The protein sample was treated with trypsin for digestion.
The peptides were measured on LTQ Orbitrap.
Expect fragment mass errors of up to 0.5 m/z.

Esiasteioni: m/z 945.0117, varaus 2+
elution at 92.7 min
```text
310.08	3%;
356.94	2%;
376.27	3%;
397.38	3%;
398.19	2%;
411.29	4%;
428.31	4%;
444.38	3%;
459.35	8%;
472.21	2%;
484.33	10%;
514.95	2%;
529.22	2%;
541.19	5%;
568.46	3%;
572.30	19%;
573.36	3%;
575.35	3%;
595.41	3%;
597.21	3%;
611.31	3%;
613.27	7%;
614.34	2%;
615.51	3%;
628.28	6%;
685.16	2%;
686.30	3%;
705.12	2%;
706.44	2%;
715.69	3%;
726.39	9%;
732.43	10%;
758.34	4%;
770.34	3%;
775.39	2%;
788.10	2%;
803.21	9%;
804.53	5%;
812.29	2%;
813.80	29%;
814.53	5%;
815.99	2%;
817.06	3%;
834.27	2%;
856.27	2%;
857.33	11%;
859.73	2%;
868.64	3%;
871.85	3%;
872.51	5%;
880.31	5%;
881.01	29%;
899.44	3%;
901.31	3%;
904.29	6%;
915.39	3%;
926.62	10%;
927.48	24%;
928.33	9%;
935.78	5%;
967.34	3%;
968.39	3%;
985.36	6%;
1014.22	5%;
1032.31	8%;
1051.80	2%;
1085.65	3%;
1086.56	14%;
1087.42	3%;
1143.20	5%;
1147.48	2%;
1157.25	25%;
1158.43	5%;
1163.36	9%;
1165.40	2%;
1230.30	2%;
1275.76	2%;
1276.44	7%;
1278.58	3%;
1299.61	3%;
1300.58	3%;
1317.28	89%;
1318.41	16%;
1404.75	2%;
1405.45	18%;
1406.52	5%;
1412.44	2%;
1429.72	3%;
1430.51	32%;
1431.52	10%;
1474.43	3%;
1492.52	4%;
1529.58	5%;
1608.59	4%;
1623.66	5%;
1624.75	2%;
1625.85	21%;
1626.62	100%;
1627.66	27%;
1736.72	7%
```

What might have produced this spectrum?
AGK[Label:13C(6)]PVIC[Carbamidomethyl]ATQMLESMIK[Label:13C(6)]
Est. probability: 99%
Lower-ranked matches: none

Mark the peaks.
b(5) at 459.35, y(4) or y(8)-H2O++ at 484.33, b(6) at 572.30, b(6) 13C at 573.36, y(5) at 613.27, y(5) 13C at 614.34, y(6) at 726.39, b(7) at 732.43, b(8) at 803.21, y(14)++ at 813.80, y(7) at 857.33, y(15)++ at 881.01, b(9) at 904.29, y(8)-H2O at 967.34, y(8) at 985.36, b(10) at 1032.31, y(9) at 1086.56, y(9) 13C at 1087.42, y(10) at 1157.25, y(10) 13C at 1158.43, b(11) at 1163.36, b(12) at 1276.44, y(11) at 1317.28, y(11) 13C at 1318.41, b(13) at 1405.45, b(13) 13C at 1406.52, y(12)-H2O at 1412.44, y(12) at 1430.51, y(12) 13C at 1431.52, b(14) at 1492.52, y(13) at 1529.58, y(14)-H2O at 1608.59, b(15) at 1623.66, b(15) 13C at 1624.75, y(14) at 1626.62, y(14) 13C at 1627.66, b(16) at 1736.72